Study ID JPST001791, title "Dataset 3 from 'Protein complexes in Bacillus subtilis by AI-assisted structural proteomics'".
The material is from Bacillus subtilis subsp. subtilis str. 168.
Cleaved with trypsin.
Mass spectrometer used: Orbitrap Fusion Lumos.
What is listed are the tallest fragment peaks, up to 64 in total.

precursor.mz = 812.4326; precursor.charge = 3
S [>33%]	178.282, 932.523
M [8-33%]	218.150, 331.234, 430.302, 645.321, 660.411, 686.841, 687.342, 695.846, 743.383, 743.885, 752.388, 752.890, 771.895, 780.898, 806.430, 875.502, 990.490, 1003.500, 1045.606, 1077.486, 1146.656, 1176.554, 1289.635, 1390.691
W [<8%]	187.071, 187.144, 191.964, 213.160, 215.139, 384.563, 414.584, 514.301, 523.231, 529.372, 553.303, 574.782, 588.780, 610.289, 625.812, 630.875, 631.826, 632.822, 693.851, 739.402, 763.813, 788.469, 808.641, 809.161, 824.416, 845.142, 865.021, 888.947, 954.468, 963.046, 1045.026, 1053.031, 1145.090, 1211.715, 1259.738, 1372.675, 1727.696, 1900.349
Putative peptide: GEGPEDLHELVLTLGSQMVVLAK
ID confidence: very high, 99%
Next best: n/a
Modified residues: none
Molecular formula: C107H179N27O35S
Calculated mass: 2434.2778 Da
Explained intensity: 75%
Bonds covered: 14 of 22
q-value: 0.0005
Organism: Bacillus subtilis
Observed mass: 2434.276 Da
Order not fixed by the main ion series: G1-E2, G3-L10
Peak labels: 932.523 is y9 | 695.846 is b13^2 | 1176.554 is b11 | 875.502 is y8 | 331.234 is y3 | 430.302 is y4 | 687.342 is b13-H2O^2 M+1 | 1146.656 is y11 | 743.885 is b14-H2O^2 M+1 | 1045.606 is y10 | 686.841 is b13-H2O^2 | 752.890 is b14^2 M+1 | 752.388 is b14^2 | 645.321 is b12^2 | 660.411 is y6 | 743.383 is b14-H2O^2 | 218.150 is y2 | 806.430 is precursor-H2O^3 | 1077.486 is b10 | 780.898 is b15^2 | 1289.635 is b12 | 771.895 is b15-H2O^2 | 1003.500 is b19^2 | 1390.691 is b13 | 187.144 is int(LT-CO) | 1372.675 is b13-H2O | 1259.738 is y12 | 588.780 is b11^2 | 215.139 is int(LT) | 824.416 is b16^2 | 529.372 is y5 | 788.469 is y7 | 213.160 is int(LV) | 514.301 is y10-H2O^2 | 1053.031 is b20^2 | 187.071 is b2 | 1145.090 is b22^2